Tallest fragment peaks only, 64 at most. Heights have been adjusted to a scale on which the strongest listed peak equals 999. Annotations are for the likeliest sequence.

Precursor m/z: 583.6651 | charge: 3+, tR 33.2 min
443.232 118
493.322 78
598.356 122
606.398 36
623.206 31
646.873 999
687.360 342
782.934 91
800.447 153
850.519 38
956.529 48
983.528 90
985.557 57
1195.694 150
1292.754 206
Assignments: y4 443.232 | y10²⁺ 598.356 | internal-PPLK(cam)L 606.398 | y11²⁺ 646.873 | y6 687.360 | y14²⁺ 782.934 | y7 800.447 | y8 985.557 | y10 1195.694 | y11 1292.754
Likeliest peptide: ALSGQPPLK(cam)LPFPGNR
Reliability: 40%
Other possibilities: another sequence or form (60%)
Observed mass: 1747.973 Da

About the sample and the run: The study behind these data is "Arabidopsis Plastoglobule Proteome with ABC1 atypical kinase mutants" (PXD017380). The sample was obtained from Arabidopsis thaliana. Sample details: strain: Col-0; time: 2.5 weeks growth; medium: soil, 16 hour photoperiod. Proteins were proteolysed with trypsin. Note that the instrument was Q Exactive.